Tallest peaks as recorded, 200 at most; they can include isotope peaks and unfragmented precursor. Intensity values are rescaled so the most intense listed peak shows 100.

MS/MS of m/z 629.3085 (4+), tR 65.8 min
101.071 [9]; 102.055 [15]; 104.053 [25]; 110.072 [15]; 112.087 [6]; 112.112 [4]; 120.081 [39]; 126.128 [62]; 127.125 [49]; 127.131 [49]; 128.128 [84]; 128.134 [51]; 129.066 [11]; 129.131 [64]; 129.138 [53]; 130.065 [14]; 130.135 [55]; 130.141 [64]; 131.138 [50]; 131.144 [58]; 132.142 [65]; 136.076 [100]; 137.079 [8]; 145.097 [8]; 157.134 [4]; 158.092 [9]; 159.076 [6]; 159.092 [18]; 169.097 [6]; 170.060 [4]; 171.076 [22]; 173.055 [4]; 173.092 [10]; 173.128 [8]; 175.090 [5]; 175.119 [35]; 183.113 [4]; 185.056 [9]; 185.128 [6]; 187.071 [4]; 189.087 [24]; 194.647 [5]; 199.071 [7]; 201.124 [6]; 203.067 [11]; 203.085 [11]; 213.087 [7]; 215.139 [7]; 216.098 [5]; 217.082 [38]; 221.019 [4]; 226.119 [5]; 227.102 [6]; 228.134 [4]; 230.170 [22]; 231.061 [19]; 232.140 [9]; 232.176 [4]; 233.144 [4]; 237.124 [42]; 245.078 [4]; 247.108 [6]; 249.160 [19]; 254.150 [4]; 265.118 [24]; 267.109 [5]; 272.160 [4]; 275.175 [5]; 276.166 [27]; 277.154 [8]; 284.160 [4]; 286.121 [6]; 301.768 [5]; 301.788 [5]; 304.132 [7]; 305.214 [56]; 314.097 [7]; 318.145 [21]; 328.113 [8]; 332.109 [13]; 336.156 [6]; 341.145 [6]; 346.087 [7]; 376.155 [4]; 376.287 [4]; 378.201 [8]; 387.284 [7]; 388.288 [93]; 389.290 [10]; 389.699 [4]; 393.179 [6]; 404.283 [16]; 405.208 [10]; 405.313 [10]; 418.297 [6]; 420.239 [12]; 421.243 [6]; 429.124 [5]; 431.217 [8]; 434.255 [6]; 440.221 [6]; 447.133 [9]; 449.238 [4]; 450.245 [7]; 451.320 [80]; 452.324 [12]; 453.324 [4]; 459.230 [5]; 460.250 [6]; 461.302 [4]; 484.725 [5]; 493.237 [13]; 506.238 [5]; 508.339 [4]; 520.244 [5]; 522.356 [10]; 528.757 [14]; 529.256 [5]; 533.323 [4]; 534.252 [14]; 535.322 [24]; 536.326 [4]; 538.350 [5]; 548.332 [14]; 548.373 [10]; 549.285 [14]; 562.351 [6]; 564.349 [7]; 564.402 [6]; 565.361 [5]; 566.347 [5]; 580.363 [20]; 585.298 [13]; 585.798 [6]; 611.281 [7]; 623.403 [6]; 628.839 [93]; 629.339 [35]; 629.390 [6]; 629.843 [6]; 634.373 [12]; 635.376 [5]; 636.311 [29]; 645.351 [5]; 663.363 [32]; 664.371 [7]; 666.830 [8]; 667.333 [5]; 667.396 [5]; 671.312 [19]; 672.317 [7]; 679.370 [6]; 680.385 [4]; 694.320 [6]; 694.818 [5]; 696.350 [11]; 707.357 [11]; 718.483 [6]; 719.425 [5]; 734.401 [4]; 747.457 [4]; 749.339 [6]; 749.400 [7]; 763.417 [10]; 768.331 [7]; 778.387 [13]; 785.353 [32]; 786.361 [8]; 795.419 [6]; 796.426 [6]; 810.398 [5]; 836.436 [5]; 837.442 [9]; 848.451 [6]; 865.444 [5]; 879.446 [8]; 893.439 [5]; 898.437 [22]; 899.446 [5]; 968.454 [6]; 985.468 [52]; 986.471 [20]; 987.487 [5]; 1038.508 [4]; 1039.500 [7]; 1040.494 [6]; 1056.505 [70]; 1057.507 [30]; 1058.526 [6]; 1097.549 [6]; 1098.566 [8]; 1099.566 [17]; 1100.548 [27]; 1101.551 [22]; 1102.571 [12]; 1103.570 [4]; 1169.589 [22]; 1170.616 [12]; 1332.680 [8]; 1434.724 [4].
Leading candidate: TDDDK(+304.21)MATYLASLNHEETR (confidence 99%)
PTMs: a TMTpro tag on K5; Chemical formula: C99[13C]7H169N27[15N]2O39S; Error: +0.8 ppm; Explained intensity: 53%; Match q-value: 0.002; Precursor neutral mass: 2513.205 Da; Order taken from the database: T1-D2, M6-T8
Marked peaks: 102.055 (Imm-E) | 104.053 (Imm-M) | 110.072 (Imm-H) | 112.087 (Imm-R-NH3) | 126.128 (tag reporter) | 127.125 (tag reporter) | 127.131 (tag reporter) | 128.128 (tag reporter) | 128.134 (tag reporter) | 129.131 (tag reporter) | 129.138 (tag reporter) | 130.135 (tag reporter) | 130.141 (tag reporter) | 131.138 (tag reporter) | 131.144 (tag reporter) | 132.142 (tag reporter) | 136.076 (Imm-Y) | 137.079 (Imm-Y 13C) | 158.092 (y1-NH3) | 175.119 (y1) | 189.087 (a2) | 199.071 (b2-H2O) | 217.082 (b2) | 254.150 (internal LAS-H2O) | 272.160 (internal LAS) | 276.166 (y2) | 286.121 (internal MAT-H2O) | 304.132 (internal MAT) | 305.214 (whole tag) | 314.097 (b3-H2O) | 332.109 (b3) | 336.156 (y5++) | 346.087 (internal DDD) | 378.201 (internal TYL) | 393.179 (y6++) | 405.208 (y3) | 429.124 (b4-H2O) | 431.217 (b5-H2O++) | 440.221 (b5++) | 447.133 (b4) | 449.238 (internal ATYL) | 484.725 (y8-NH3++) | 493.237 (y8++) | 520.244 (y9-NH3++) | 528.757 (y9++) | 529.256 (y9++ 13C) | 534.252 (y4) | 585.298 (y10++) | 585.798 (y10++ 13C) | 663.363 (internal DDK(+304.21)) | 664.371 (internal DDK(+304.21) 13C) | 666.830 (y11++) | 667.333 (y11++ 13C) | 671.312 (y5) | 672.317 (y5 13C) | 768.331 (y6-NH3) | 778.387 (internal DDDK(+304.21)) | 785.353 (y6) | 786.361 (y6 13C) | 898.437 (y7) | 899.446 (y7 13C) | 985.468 (y8) | 986.471 (y8 13C) | 1056.505 (y9) | 1057.507 (y9 13C) | 1169.589 (y10)

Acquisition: The origin of the sample is Arabidopsis thaliana. Sample conditions: material: seedlings; medium: MS solid medium. Protease used: trypsin. Data were collected with HCD fragmentation on Q Exactive HF.